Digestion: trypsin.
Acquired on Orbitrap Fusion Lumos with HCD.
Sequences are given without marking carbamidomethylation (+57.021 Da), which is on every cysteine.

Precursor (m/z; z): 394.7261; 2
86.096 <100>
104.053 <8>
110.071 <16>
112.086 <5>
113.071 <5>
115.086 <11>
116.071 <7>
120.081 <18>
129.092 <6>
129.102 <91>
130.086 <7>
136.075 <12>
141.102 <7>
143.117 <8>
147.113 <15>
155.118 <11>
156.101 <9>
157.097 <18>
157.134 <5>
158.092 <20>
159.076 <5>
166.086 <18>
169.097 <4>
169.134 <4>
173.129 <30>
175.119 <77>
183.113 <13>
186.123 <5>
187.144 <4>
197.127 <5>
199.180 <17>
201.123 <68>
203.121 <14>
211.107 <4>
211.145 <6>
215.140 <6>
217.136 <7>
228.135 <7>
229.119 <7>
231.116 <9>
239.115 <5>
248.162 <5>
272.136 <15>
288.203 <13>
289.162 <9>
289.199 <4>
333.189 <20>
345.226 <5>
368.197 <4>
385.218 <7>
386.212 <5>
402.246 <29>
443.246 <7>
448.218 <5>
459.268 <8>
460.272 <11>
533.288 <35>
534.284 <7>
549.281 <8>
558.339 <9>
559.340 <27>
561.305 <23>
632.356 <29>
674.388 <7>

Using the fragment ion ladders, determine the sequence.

The uncharged mass of the precursor at m/z 394.7261 (2+) is 787.438 Da.

y ladder, read from the C-terminal end, beginning with water plus a proton (19.018):
y1 175.119: +156.101 = R
y2 289.162: +114.043 = N
y3 402.246: +113.084 = L/I
y4 533.288: +131.042 = M
y5 632.356: +99.068 = V
From the last y ion up to MH+: 156.09 = possibly R, or G + V

Together the steps give [156.09 Da]VMLNR, with each open stretch written as its mass. Leu and Ile weigh the same, so both are written L.

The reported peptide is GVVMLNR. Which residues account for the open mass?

156.09 Da is GV, whose residues add up to 156.090.
The whole peptide comes to 787.437 Da, against 787.438 measured.

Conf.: 0.98
Identified fragments: 175.119 [y(1)] | 289.162 [y(2)] | 402.246 [y(3)] | 533.288 [y(4)] | 632.356 [y(5)] | 157.097 [b(2)] | 158.092 [y(1)-NH3] | 272.136 [y(2)-NH3] | 385.218 [y(3)-NH3] | 129.102 [a(2)] | 386.212 [precursor-NH3++] | 203.121 [int. VM-CO] | 228.135 [int. LN] | 231.116 [int. VM] | 86.096 [imm. L/I] | 104.053 [imm. M] | 112.086 [imm. R-NH3]